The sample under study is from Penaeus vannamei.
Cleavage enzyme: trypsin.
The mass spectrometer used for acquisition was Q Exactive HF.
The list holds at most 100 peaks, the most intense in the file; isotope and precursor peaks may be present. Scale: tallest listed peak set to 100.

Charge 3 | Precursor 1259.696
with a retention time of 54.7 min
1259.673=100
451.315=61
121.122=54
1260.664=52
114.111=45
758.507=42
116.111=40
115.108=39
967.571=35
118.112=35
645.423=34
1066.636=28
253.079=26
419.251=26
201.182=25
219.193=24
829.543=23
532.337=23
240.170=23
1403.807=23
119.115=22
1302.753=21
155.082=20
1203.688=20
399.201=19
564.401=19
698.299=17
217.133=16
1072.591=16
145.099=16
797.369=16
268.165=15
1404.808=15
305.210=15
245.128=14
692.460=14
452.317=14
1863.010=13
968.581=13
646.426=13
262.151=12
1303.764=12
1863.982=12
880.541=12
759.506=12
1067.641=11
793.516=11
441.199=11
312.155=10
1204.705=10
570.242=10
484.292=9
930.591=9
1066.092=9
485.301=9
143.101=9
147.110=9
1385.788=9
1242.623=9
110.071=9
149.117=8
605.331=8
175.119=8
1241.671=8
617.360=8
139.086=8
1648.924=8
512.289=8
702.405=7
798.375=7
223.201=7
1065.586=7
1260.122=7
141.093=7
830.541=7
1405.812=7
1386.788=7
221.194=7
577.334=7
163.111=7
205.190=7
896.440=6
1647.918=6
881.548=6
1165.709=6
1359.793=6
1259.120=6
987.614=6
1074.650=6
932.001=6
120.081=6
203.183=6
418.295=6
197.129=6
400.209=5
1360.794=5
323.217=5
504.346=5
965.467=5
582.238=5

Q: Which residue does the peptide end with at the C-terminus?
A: Lysine, written K.

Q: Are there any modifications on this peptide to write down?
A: Yes, report an iTRAQ 8-plex tag on the N-terminus and an iTRAQ 8-plex tag on K31.

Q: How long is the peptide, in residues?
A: The peptide is 31 residues long.

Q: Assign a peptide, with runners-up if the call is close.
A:
- [iTRAQ8plex]-NILIATGSEVTPFPGIPVDEEQVVSSTGALK[iTRAQ8plex] - 99%

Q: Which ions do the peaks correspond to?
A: 451.315 -> y1 | 564.401 -> y2 | 692.460 -> y4 | 793.516 -> y5 | 880.541 -> y6 | 967.571 -> y7 | 484.292 -> y7^2+ | 1066.636 -> y8 | 1165.709 -> y9 | 1863.010 -> y15 | 932.001 -> y15^2+ | 1065.586 -> y18^2+ | 419.251 -> b1 | 532.337 -> b2 | 645.423 -> b3 | 758.507 -> b4 | 829.543 -> b5 | 930.591 -> b6 | 987.614 -> b7 | 1074.650 -> b8 | 1203.688 -> b9 | 1302.753 -> b10 | 1403.807 -> b11 | 1647.918 -> b13 | 1385.788 -> b11-18 | 504.346 -> a2 | 155.082 -> int PG | 197.129 -> int PV | 217.133 -> int PF-28 | 245.128 -> int PF | 268.165 -> int PGI | 312.155 -> int PVD | 399.201 -> int PFPG | 441.199 -> int PVDE | 512.289 -> int PFPGI | 570.242 -> int PVDEE | 698.299 -> int PVDEEQ | 305.210 -> intact tag | 114.111 -> reporter | 115.108 -> reporter | 116.111 -> reporter | 118.112 -> reporter | 119.115 -> reporter | 121.122 -> reporter | 452.317 -> y1 iso1 | 646.426 -> b3 iso1 | 759.506 -> b4 iso1 | 830.541 -> b5 iso1 | 881.548 -> y6 iso1 | 968.581 -> y7 iso1 | 1066.092 -> y18^2+ iso1 | 1067.641 -> y8 iso1 | 1303.764 -> b10 iso1 | 1386.788 -> b11-18 iso1 | 1404.808 -> b11 iso1 | 1405.812 -> b11 iso2 | 1648.924 -> b13 iso1

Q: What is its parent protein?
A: Dihydrolipoyl dehydrogenase, mitochondrial (C7M84_017415, A0A423SKE5), residues 56 to 86.

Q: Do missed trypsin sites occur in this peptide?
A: No.

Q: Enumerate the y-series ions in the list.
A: y1, y2, y4, y5, y6, y7, y8, y9, y15 and y18.

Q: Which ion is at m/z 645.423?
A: Assignment for m/z 645.423: b3, i.e. the first 3 residues (NIL), charge 1+.